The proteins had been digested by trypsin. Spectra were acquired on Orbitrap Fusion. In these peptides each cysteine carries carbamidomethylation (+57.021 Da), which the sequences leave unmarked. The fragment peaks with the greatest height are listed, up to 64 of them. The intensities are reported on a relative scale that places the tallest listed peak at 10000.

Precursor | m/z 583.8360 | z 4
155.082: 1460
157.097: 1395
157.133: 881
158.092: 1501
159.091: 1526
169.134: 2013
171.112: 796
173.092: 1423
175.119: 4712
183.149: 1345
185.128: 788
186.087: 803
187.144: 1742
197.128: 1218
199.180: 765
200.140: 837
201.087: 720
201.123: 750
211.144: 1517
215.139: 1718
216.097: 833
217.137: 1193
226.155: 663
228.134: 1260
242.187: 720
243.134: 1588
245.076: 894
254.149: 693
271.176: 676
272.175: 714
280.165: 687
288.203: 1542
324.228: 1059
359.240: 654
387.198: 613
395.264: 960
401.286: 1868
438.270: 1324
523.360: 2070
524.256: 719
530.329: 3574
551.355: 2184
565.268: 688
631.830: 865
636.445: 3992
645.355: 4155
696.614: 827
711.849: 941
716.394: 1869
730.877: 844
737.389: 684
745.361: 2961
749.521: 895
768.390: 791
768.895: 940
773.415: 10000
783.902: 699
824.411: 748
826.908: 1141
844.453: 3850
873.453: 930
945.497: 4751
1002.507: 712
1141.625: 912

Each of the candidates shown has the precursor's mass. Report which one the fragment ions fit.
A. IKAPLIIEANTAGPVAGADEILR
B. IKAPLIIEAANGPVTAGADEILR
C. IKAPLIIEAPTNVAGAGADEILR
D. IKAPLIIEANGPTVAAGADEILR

B
In terms of matched b and y ions, the counts are 12 for A, 14 for B, 12 for C and 12 for D.

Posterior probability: 99%
Identified fragments: int. GP at 155.082 | y1-NH3 at 158.092 | int. TA at 173.092 | y1 at 175.119 | int. PL-CO at 183.149 | int. AN at 186.087 | b4-NH3^2 at 197.128 | int. KA at 200.140 | int. EA at 201.087 | int. VT at 201.123 | int. PL at 211.144 | int. IE-CO at 215.139 | b2 at 242.187 | int. IE at 243.134 | int. DE at 245.076 | int. GPV at 254.149 | y2-NH3 at 271.176 | y2 at 288.203 | int. PLI at 324.228 | int. APLI at 395.264 | y3 at 401.286 | b5 at 523.360 | y4 at 530.329 | b6 at 636.445 | y5 at 645.355 | y6 at 716.394 | b7 at 749.521 | y7 at 773.415 | y8 at 844.453 | y9 at 945.497 | y11 at 1141.625
Further peaks fit a co-eluting peptide: VGAFDFLEKPFNPDR, 3+, precursor 584.63. Ions: b2 at 157.097 | b3 at 228.134 | y3 at 387.198 | y6 at 745.361 | y7 at 873.453 | y8 at 1002.507